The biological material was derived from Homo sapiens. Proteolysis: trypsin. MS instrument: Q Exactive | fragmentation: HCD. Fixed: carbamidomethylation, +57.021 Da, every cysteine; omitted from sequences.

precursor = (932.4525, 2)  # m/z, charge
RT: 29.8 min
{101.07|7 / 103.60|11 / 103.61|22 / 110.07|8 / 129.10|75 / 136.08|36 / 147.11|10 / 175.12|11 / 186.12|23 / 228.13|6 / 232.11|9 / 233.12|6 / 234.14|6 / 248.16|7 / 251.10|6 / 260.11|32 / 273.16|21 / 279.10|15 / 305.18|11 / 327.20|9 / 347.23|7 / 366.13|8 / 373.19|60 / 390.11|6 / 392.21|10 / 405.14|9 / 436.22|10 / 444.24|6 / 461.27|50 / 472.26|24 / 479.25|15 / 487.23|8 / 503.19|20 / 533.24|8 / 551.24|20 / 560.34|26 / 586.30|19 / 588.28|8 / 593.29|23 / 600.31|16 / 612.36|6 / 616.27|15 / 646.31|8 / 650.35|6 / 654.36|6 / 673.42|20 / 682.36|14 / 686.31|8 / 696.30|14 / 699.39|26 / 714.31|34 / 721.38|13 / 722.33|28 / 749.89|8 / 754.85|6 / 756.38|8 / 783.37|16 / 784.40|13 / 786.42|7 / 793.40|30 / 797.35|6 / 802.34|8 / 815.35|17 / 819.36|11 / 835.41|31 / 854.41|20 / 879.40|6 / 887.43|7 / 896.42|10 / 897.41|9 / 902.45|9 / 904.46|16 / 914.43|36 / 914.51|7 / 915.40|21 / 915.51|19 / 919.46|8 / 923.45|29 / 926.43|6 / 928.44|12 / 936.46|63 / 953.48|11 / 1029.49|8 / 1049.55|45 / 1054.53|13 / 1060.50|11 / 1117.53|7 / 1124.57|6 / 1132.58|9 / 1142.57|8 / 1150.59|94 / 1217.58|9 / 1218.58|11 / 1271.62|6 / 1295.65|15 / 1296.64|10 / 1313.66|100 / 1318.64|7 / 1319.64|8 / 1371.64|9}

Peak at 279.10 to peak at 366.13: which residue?
A gap of 87.03 fits serine (S), residue mass 87.03.

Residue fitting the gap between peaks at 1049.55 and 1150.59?
The two peaks differ by 101.04; this matches threonine (T), residue mass 101.05.

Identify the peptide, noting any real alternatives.
YDSGKYTLTLENSSGTK
Est. probability: 0.99
Runners-up: none close

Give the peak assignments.
129.10 [y1-H2O], 136.08 [immonium Y], 147.11 [y1], 186.12 [internal GK], 248.16 [y2], 251.10 [a2], 273.16 [internal SGK], 279.10 [b2], 305.18 [y3], 366.13 [b3], 392.21 [y4], 405.14 [b4-H2O], 436.22 [internal SGKY], 479.25 [y5], 533.24 [b5-H2O], 551.24 [b5], 593.29 [y6], 686.31 [a6], 696.30 [b6-H2O], 714.31 [b6], 721.38 [y13++], 722.33 [y7], 749.89 [y14++], 784.40 [y15-H2O++], 793.40 [y15++], 797.35 [b7-H2O], 815.35 [b7], 835.41 [y8], 923.45 [p-H2O++], 928.44 [b8], 936.46 [y9], 1029.49 [b9], 1049.55 [y10], 1124.57 [b10-H2O], 1132.58 [y11-H2O], 1142.57 [b10], 1150.59 [y11], 1271.62 [b11], 1295.65 [y12-H2O], 1296.64 [y12-NH3], 1313.66 [y12]

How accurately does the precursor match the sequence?
The theoretical value, m/z 932.4522, yields a relative error of +0.4 ppm.

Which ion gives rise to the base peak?
The ion at m/z 1313.66 is y12, corresponding to the last 12 residues (YTLTLENSSGTK), charge 1+.

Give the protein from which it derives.
Titin (TTN, Q8WZ42), residues 23933 to 23949.

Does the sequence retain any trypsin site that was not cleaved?
Yes: after K5 (1 in all).